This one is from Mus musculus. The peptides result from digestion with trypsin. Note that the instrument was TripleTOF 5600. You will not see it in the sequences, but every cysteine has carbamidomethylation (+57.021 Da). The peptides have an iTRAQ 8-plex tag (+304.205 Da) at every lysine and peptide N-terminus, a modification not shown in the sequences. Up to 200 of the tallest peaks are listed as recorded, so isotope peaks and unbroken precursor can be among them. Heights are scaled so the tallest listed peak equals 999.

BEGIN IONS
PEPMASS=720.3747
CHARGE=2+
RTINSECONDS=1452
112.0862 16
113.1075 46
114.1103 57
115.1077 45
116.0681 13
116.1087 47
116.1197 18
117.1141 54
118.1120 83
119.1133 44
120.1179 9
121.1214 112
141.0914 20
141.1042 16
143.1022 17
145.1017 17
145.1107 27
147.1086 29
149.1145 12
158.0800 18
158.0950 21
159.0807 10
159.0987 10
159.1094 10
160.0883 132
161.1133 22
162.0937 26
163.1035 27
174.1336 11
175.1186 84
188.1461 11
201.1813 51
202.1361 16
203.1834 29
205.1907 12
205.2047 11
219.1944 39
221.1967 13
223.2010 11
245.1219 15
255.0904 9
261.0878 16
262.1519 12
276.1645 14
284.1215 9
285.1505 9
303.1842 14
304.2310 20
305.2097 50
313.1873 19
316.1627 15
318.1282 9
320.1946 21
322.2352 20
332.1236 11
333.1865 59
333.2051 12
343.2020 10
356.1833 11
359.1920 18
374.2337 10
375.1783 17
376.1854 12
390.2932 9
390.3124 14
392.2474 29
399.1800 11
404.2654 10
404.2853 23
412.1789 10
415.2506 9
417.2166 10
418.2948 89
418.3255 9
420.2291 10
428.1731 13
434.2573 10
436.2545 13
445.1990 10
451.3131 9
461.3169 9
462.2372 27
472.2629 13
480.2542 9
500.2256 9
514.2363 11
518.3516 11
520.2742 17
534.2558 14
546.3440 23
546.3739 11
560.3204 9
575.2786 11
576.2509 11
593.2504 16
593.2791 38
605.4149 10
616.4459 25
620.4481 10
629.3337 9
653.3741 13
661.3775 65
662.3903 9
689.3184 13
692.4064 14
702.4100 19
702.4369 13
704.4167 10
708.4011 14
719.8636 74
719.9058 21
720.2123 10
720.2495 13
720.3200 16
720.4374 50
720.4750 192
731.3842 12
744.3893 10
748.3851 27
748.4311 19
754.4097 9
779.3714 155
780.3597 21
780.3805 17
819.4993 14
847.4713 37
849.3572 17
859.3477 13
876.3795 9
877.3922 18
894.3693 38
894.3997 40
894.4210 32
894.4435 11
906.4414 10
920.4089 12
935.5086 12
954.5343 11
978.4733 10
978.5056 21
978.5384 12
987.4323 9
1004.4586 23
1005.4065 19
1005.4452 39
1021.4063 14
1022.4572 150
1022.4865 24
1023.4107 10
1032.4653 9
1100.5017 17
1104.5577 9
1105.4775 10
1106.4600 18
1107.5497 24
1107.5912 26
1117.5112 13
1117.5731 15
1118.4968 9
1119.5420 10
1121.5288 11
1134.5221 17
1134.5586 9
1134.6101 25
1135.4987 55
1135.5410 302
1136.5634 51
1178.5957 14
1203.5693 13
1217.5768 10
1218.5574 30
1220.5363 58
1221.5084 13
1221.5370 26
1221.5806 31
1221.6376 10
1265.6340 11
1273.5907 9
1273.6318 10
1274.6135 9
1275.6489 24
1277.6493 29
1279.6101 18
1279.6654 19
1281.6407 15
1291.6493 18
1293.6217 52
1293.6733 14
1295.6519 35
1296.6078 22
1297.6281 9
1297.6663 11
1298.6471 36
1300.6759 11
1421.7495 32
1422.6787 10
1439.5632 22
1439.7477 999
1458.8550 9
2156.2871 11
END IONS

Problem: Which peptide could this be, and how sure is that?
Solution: LQDSVMEASR 99%

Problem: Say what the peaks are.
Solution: 112.0862 imm(R-NH3), 113.1075 reporter ion, 114.1103 reporter ion, 115.1077 reporter ion, 116.1087 reporter ion, 116.1197 reporter ion, 117.1141 reporter ion, 118.1120 reporter ion, 119.1133 reporter ion, 120.1179 reporter ion, 121.1214 reporter ion, 158.0950 y1-NH3, 175.1186 y1, 245.1219 y2-NH3, 262.1519 y2, 305.2097 whole tag, 316.1627 y3-NH3, 332.1236 int. MEA, 333.1865 y3, 390.2932 a1, 418.2948 b1, 445.1990 y4-NH3, 462.2372 y4, 518.3516 a2, 546.3440 b2, 576.2509 y5-NH3, 593.2791 y5, 661.3775 b3, 731.3842 b4-NH3, 779.3714 y7, 780.3805 y7 iso1, 847.4713 b5, 876.3795 y8-H2O, 894.3997 y8, 978.5056 b6, 1004.4586 y9-H2O, 1005.4452 y9-NH3, 1022.4572 y9, 1107.5497 b7, 1178.5957 b8, 1265.6340 b9, 1439.7477 parent